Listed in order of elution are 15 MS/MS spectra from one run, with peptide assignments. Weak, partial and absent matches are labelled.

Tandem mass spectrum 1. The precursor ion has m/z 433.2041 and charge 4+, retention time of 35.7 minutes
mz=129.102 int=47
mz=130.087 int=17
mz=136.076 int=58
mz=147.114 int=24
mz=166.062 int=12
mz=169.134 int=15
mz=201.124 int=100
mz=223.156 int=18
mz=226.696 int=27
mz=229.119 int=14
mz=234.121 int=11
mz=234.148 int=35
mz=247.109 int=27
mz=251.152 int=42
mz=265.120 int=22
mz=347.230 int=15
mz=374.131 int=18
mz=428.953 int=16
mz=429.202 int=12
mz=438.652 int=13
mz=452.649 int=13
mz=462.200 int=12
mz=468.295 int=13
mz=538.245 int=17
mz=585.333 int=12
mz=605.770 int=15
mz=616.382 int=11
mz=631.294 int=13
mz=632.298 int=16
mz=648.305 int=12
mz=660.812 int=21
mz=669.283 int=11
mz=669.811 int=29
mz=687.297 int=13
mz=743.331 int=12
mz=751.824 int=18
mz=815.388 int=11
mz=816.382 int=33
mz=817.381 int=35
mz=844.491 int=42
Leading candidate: VEYSEEELKTHISK + a calcium ion in place of two protons (+37.947 Da) (site open)
Est. probability: 40%
Close rivals: none in contention
Identified fragments:
| m/z | ion |
|---|---|
| 129.102 | y1-H2O |
| 130.087 | y1-NH3 |
| 136.076 | Y immonium |
| 147.114 | y1 |
| 201.124 | a2 |
| 229.119 | b2 |
| 234.148 | y2 |
| 347.230 | y3 |
| 428.953 | parent-NH3++++ |
| 429.202 | parent-NH3++++ M+1 |
| 585.333 | y5 |
| 660.812 | y11-H2O++ |
| 669.811 | y11++ |

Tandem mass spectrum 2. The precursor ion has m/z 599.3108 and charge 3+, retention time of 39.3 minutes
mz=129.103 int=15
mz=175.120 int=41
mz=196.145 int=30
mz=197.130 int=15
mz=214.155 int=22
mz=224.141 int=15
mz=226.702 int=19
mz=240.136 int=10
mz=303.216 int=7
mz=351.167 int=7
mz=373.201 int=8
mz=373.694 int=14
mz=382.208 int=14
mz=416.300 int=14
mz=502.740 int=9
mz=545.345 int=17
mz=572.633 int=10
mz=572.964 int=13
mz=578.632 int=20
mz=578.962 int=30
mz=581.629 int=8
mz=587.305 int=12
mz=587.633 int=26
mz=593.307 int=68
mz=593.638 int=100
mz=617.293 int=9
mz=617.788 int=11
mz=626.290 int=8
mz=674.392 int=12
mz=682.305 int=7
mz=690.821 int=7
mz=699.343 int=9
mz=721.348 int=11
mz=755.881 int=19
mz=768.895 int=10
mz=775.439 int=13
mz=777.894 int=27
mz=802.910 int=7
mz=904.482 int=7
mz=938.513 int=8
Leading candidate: QIILEKEETEELKR with a potassium ion in place of a proton (+37.956 Da); the site is not settled
Est. probability: 90%
Close rivals: none in contention
Identified fragments:
| m/z | ion |
|---|---|
| 175.120 | y1 |
| 214.155 | a2 |
| 224.141 | b2-H2O |
| 303.216 | y2 |
| 373.201 | b6-H2O++ |
| 373.694 | b6-NH3++ |
| 382.208 | b6++ |
| 416.300 | y3 |
| 502.740 | b8-NH3++ |
| 545.345 | y4 |
| 593.307 | parent-H2O+++ |
| 593.638 | parent-NH3+++ |
| 617.293 | b10-H2O++ |
| 617.788 | b10-NH3++ |
| 626.290 | b10++ |
| 674.392 | y5 |
| 682.305 | b11-NH3++ |
| 690.821 | b11++ |
| 721.348 | y11++ |
| 768.895 | y12-H2O++ |
| 775.439 | y6 |
| 777.894 | y12++ |
| 802.910 | b13-NH3++ |
| 904.482 | y7 |

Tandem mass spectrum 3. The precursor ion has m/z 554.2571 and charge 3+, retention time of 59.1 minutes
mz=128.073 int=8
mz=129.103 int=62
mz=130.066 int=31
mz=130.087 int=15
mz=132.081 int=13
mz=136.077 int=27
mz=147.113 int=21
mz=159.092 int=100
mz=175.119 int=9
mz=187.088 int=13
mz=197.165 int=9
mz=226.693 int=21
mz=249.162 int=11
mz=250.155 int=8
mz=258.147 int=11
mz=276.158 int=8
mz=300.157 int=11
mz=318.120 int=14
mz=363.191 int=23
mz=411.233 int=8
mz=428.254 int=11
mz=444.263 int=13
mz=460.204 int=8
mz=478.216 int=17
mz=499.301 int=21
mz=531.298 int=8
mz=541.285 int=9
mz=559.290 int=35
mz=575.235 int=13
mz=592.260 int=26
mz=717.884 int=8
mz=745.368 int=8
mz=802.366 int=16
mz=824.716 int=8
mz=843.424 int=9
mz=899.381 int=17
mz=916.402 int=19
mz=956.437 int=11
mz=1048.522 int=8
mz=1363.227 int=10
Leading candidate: KLGEMWNN(-17.03)LNDSEK
Est. probability: 55%
Close rivals: KLGEMWN(-17.03)NLNDSEK (confidence 15%)
Identified fragments (first sequence):
| m/z | ion |
|---|---|
| 129.103 | y1-H2O |
| 130.066 | y2-NH3++ |
| 130.087 | y1-NH3 |
| 147.113 | y1 |
| 159.092 | W immonium |
| 258.147 | y2-H2O |
| 276.158 | y2 |
| 300.157 | internal LGE |
| 363.191 | y3 |
| 411.233 | b4-NH3 |
| 428.254 | b4 |
| 460.204 | y4-H2O |
| 478.216 | y4 |
| 531.298 | a5 |
| 541.285 | b5-H2O |
| 559.290 | b5 |
| 575.235 | y5-NH3 |
| 592.260 | y5 |
| 745.368 | b6 |
| 802.366 | y7 |
| 899.381 | y8-NH3 |
| 916.402 | y8 |
| 956.437 | b8 |

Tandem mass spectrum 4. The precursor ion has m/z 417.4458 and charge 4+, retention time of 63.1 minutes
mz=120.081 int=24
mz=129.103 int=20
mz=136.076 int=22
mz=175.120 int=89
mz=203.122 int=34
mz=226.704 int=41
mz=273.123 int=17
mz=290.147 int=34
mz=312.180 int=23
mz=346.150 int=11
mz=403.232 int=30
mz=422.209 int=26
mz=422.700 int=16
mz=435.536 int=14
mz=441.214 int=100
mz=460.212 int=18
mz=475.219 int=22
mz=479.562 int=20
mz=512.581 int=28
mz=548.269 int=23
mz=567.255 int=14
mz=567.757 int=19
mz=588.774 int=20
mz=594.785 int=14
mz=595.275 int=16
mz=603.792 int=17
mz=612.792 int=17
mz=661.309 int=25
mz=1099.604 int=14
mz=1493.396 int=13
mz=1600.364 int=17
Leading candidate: MVDPEKPQLGMIDR with a calcium ion in place of two protons (+37.947 Da) (unlocalised)
Est. probability: 90%
Close rivals: none in contention
Identified fragments:
| m/z | ion |
|---|---|
| 175.120 | y1 |
| 203.122 | a2 |
| 273.123 | y2-NH3 |
| 290.147 | y2 |
| 403.232 | y3 |
| 441.214 | y11+++ |
| 479.562 | y12+++ |
| 512.581 | y13+++ |
| 567.255 | b10++ |
| 567.757 | b10++ M+1 |
| 603.792 | y10-H2O++ |
| 612.792 | y10++ |

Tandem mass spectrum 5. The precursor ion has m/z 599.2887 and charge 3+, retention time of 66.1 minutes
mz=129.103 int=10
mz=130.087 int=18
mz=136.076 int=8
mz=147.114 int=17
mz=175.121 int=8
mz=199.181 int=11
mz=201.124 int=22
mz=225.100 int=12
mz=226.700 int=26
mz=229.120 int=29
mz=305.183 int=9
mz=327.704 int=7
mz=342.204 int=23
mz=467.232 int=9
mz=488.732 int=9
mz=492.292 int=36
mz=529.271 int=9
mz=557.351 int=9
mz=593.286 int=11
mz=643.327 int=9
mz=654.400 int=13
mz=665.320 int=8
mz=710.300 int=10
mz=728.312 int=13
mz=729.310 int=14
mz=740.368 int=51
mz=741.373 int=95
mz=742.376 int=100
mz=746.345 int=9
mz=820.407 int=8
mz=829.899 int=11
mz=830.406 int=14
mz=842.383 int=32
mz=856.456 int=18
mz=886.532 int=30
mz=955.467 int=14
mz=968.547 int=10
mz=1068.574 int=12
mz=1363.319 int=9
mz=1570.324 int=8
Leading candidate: HSLEC(+57.02)TLILTEGDSAK with a sodium ion in place of a proton (+21.982 Da) (unlocalised)
Est. probability: 90%
Close rivals: none in contention
Identified fragments:
| m/z | ion |
|---|---|
| 129.103 | y1-H2O |
| 130.087 | y1-NH3 |
| 147.114 | y1 |
| 201.124 | y2-NH3 |
| 225.100 | b2 |
| 305.183 | y3 |
| 467.232 | b4 |
| 593.286 | parent-H2O+++ |
| 665.320 | y12++ |
| 710.300 | b6-H2O |
| 728.312 | b6 |
| 729.310 | y7 |
| 746.345 | b13++ |
| 829.899 | y15++ |
| 830.406 | y15++ M+1 |
| 842.383 | y8 |
| 955.467 | y9 |
| 1068.574 | y10 |

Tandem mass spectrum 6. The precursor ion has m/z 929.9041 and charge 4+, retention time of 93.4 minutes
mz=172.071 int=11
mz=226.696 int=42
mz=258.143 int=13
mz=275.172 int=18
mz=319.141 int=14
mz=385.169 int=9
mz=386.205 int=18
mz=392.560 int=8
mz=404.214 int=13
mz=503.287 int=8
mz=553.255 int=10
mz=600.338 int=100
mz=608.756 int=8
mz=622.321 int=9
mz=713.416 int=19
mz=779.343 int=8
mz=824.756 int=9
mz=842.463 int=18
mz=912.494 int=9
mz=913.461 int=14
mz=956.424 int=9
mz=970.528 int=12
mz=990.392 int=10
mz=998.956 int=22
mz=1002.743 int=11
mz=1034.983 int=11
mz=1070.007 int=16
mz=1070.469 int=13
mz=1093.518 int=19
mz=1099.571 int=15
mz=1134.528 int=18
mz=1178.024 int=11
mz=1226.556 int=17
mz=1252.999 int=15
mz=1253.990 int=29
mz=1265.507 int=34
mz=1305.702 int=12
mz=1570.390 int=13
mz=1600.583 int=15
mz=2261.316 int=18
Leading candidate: NGFPHPEPDC(+57.02)NPSEAASEESNSEIEQEIPVEQK plus a sodium ion in place of a proton (+21.982 Da), site not determined
Est. probability: 90%
Close rivals: none in contention
Identified fragments:
| m/z | ion |
|---|---|
| 172.071 | b2 |
| 258.143 | y2-NH3 |
| 275.172 | y2 |
| 319.141 | b3 |
| 386.205 | y3-H2O |
| 404.214 | y3 |
| 503.287 | y4 |
| 553.255 | b5 |
| 600.338 | y5 |
| 713.416 | y6 |
| 779.343 | b7 |
| 842.463 | y7 |
| 970.528 | y8 |
| 998.956 | y17++ |
| 1070.007 | y19++ |
| 1099.571 | y9 |
| 1134.528 | y20++ |
| 1178.024 | y21++ |
| 1226.556 | y22++ |
| 1252.999 | b23++ |
| 1265.507 | b11 |

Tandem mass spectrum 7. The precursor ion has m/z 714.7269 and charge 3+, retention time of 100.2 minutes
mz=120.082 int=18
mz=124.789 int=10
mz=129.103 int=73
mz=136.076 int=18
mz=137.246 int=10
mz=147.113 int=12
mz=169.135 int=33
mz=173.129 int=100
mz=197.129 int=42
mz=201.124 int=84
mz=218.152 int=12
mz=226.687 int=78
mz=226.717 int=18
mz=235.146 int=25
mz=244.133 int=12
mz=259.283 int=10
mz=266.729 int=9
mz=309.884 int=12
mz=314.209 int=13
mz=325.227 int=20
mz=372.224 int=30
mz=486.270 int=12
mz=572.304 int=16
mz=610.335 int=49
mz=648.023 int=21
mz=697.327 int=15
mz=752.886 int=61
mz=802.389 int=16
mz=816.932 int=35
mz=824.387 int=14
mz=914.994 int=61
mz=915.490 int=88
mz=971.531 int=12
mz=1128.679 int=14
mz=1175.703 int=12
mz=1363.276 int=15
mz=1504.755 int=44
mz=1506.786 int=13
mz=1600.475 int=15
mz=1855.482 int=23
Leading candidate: SLLPVKPVEIEIETPEQAK + a sodium ion in place of a proton (+21.982 Da) (site open)
Est. probability: 90%
Close rivals: none in contention
Identified fragments:
| m/z | ion |
|---|---|
| 129.103 | y1-H2O |
| 147.113 | y1 |
| 169.135 | internal PV-CO |
| 173.129 | a2 |
| 197.129 | internal PV |
| 201.124 | b2 |
| 218.152 | y2 |
| 314.209 | b3 |
| 325.227 | internal PVK |
| 572.304 | y5 |
| 648.023 | y17+++ |
| 752.886 | y13++ |
| 802.389 | y7 |
| 816.932 | y14++ |
| 914.994 | y16++ |
| 915.490 | y8 |
| 971.531 | y17++ |
| 1504.755 | y13 |

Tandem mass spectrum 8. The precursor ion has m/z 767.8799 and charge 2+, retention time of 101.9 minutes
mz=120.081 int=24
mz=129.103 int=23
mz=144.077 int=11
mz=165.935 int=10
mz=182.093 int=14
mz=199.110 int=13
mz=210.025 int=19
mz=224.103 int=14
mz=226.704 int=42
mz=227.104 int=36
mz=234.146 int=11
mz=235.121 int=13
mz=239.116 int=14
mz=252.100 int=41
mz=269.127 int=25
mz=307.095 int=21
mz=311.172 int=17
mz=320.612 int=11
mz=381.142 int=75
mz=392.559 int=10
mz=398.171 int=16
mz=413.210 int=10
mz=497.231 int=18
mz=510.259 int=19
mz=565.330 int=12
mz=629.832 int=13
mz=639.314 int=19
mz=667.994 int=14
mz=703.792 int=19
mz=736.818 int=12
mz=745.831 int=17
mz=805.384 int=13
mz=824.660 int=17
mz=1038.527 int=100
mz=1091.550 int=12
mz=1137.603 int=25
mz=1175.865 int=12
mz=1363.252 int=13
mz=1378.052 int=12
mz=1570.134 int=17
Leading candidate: no confident match

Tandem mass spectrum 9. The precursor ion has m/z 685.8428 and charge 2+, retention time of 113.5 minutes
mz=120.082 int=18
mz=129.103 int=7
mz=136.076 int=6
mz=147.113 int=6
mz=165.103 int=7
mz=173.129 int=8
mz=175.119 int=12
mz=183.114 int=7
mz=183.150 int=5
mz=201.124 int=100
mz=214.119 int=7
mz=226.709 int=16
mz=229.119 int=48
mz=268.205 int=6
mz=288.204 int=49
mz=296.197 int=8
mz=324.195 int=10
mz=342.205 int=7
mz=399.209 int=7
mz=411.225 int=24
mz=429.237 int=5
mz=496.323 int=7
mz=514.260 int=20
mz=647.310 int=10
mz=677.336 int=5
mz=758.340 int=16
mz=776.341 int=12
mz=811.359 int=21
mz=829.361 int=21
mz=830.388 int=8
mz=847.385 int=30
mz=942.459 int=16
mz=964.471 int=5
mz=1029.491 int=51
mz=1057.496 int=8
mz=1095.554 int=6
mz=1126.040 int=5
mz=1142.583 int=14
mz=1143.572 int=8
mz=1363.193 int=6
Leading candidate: unknown

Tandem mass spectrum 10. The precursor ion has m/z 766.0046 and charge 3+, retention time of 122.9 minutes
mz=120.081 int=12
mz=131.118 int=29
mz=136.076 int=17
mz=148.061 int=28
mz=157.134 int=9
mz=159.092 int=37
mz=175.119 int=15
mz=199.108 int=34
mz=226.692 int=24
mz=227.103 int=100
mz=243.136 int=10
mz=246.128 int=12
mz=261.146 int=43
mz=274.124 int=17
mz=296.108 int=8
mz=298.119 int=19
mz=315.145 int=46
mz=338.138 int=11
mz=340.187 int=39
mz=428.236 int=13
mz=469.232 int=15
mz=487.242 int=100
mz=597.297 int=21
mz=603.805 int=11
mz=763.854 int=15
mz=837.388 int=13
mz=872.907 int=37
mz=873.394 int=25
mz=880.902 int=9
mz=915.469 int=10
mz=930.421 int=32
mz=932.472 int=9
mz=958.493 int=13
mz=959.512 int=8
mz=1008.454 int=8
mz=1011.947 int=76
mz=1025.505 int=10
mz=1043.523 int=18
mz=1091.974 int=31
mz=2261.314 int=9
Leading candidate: LC(+57.02)YDAFTENMAGENQLLER plus a sodium ion in place of a proton (+21.982 Da), site not determined
Est. probability: 40%
Close rivals: none in contention
Identified fragments:
| m/z | ion |
|---|---|
| 120.081 | F immonium |
| 136.076 | Y immonium |
| 175.119 | y1 |
| 246.128 | a2 |
| 274.124 | b2 |
| 763.854 | y13++ |
| 837.388 | y14++ |
| 872.907 | y15++ |
| 930.421 | y16++ |
| 958.493 | y8 |
| 1011.947 | y17++ |
| 1091.974 | y18++ |

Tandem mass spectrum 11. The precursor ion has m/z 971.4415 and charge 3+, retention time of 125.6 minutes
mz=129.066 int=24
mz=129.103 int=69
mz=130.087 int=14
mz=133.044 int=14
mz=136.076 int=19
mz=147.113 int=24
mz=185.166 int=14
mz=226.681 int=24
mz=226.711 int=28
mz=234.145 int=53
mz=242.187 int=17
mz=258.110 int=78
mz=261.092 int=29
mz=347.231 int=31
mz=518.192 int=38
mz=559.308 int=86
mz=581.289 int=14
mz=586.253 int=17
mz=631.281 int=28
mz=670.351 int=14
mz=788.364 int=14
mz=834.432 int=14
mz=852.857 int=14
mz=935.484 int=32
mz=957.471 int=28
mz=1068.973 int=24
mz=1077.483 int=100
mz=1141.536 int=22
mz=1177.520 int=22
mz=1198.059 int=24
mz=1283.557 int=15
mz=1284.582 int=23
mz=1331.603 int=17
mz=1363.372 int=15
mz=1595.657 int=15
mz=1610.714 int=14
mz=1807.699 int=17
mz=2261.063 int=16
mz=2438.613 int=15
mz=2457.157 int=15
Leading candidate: AGEMELKPFNGEDYTC(+57.02)ITFQPDLSK and a sodium ion in place of a proton (+21.982 Da), position not fixed by the fragments
Est. probability: 90%
Close rivals: none in contention
Identified fragments:
| m/z | ion |
|---|---|
| 129.066 | b2 |
| 129.103 | y1-H2O |
| 130.087 | y1-NH3 |
| 133.044 | C(cam) immonium |
| 136.076 | Y immonium |
| 147.113 | y1 |
| 234.145 | y2 |
| 242.187 | internal LK |
| 258.110 | b3 |
| 261.092 | internal EM |
| 347.231 | y3 |
| 518.192 | b5 |
| 559.308 | y5 |
| 631.281 | b6 |
| 670.351 | y6-NH3 |
| 834.432 | y7 |
| 852.857 | b15++ |
| 935.484 | y8 |
| 1068.973 | y18-NH3++ |
| 1077.483 | y18++ |
| 1141.536 | y19++ |
| 1177.520 | b20++ |
| 1198.059 | y20++ |
| 1283.557 | b22++ |

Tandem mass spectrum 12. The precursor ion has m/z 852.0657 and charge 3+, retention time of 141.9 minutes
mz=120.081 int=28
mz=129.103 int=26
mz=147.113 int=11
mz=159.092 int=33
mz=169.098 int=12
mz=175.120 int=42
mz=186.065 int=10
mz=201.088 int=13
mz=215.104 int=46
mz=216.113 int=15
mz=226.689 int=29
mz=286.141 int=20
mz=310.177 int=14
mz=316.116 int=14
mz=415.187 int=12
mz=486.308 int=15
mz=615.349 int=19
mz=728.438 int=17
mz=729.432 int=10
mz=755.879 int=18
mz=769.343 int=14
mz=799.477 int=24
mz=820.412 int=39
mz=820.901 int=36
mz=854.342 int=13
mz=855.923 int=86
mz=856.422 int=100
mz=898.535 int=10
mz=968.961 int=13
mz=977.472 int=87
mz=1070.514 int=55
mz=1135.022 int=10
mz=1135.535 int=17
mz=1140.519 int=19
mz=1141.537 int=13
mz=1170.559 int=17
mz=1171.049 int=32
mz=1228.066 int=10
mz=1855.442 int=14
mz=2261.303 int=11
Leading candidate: not identified

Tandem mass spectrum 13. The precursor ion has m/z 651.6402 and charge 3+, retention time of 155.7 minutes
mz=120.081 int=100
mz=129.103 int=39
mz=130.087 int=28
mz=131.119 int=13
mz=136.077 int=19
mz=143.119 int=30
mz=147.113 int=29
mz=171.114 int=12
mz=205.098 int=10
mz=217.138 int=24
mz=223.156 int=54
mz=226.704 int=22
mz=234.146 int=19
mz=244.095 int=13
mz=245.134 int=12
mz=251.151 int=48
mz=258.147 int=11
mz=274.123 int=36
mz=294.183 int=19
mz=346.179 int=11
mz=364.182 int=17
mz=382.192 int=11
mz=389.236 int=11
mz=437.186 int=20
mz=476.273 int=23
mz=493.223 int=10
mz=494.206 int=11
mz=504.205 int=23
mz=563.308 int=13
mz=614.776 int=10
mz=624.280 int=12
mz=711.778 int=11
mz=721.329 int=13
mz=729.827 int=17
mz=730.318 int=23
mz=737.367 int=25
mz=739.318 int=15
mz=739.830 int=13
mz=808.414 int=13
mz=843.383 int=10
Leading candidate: HLMLPDFDLLEDIESK and a potassium ion in place of a proton (+37.956 Da), position not fixed by the fragments
Est. probability: 40%
Close rivals: none in contention
Identified fragments:
| m/z | ion |
|---|---|
| 120.081 | F immonium |
| 129.103 | y1-H2O |
| 130.087 | y1-NH3 |
| 147.113 | y1 |
| 217.138 | internal LM-CO |
| 223.156 | a2 |
| 234.146 | y2 |
| 245.134 | internal LM |
| 251.151 | b2 |
| 364.182 | b3-H2O |
| 382.192 | b3 |
| 476.273 | y4 |
| 504.205 | b8++ |
| 614.776 | y10-H2O++ |
| 729.827 | y12++ |
| 730.318 | b12-H2O++ |
| 843.383 | y14-NH3++ |

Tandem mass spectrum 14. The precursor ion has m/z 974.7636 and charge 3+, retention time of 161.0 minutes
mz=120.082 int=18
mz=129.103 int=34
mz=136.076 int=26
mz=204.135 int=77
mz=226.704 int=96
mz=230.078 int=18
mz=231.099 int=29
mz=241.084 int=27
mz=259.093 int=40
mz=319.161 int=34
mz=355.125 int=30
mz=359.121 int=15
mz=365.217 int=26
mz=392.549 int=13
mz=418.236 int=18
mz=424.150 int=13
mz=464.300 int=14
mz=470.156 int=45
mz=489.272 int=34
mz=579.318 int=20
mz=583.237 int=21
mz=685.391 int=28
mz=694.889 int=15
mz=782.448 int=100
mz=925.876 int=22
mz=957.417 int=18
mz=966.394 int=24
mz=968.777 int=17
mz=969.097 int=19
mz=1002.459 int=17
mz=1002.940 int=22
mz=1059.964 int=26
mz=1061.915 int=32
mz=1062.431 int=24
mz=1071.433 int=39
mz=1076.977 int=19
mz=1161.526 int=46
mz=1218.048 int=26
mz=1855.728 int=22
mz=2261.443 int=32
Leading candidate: EENDLGLFGYWQTEEYQPPVAVDGK with a calcium ion in place of two protons (+37.947 Da); the site is not settled
Est. probability: 40%
Close rivals: none in contention
Identified fragments:
| m/z | ion |
|---|---|
| 120.082 | F immonium |
| 129.103 | y1-H2O |
| 136.076 | Y immonium |
| 204.135 | y2 |
| 230.078 | internal ND |
| 231.099 | a2 |
| 241.084 | b2-H2O |
| 259.093 | b2 |
| 319.161 | y3 |
| 355.125 | b3-H2O |
| 359.121 | internal END |
| 365.217 | internal PPVA |
| 418.236 | y4 |
| 470.156 | b4-H2O |
| 489.272 | y5 |
| 579.318 | internal PPVAVD |
| 583.237 | b5-H2O |
| 685.391 | y7 |
| 782.448 | y8 |
| 957.417 | b9-H2O |
| 968.777 | parent-H2O+++ |
| 969.097 | parent-NH3+++ |
| 1002.940 | y17++ |
| 1161.526 | y20++ |
| 1218.048 | y21++ |

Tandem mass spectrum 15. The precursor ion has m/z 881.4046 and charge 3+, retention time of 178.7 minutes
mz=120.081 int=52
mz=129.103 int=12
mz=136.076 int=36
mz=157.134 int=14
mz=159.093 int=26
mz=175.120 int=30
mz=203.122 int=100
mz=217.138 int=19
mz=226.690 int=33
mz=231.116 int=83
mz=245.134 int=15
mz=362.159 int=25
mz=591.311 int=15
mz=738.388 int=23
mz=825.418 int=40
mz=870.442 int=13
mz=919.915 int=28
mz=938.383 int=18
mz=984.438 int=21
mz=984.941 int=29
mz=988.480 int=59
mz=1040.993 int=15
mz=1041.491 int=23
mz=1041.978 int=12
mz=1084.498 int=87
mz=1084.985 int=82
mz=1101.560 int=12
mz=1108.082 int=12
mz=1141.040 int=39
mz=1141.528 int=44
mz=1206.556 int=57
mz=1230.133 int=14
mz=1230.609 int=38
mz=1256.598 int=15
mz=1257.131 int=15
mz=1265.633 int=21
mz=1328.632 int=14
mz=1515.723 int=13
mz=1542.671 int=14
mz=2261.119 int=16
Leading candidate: MVMISLEGEDGLDEIYSFSESLR with a sodium ion in place of a proton (+21.982 Da) (unlocalised)
Est. probability: 90%
Close rivals: none in contention
Identified fragments:
| m/z | ion |
|---|---|
| 120.081 | F immonium |
| 136.076 | Y immonium |
| 175.120 | y1 |
| 203.122 | a2 |
| 217.138 | internal MI-CO |
| 231.116 | b2 |
| 245.134 | internal MI |
| 362.159 | b3 |
| 591.311 | y5 |
| 738.388 | y6 |
| 825.418 | y7 |
| 919.915 | y16++ |
| 984.438 | y17++ |
| 984.941 | y17++ M+1 |
| 988.480 | y8 |
| 1040.993 | y18++ |
| 1041.491 | y18++ M+1 |
| 1084.498 | y19++ |
| 1101.560 | y9 |
| 1141.040 | y20++ |
| 1206.556 | y21++ |
| 1230.609 | y10 |
| 1328.632 | y11-NH3 |
| 1515.723 | y13 |

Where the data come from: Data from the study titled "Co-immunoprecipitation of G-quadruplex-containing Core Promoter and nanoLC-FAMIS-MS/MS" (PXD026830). Species of origin: Homo sapiens. The study asks how G-quadruplex structures in core promoter DNA influence transcription by identifying nuclear proteins that bind a biotin-labeled G4-forming core promoter DNA. Pull-downs with HEK293T nuclear extract were done with or without the G4-stabilizing ligand TMPyP4 (20 µM). Biotinylated G4-containing core promoter DNA on streptavidin beads incubated with HEK293T nuclear extract ± TMPyP4; on-bead two-step trypsin digestion in urea, C18 StageTip desalting; EASY-nLC Hypersil GOLD C18, 3 h gradient, Orbitrap Exploris 480 with FAIMS Pro. Conditions of this sample: strain: HEK293T; material: nuclear extract; extract: pull-down with biotinylated G4-containing core promoter DNA; treatment: vehicle (DMSO). Cleaved with trypsin. For these measurements the instrument was Orbitrap Exploris 480 and fragmentation was done by HCD.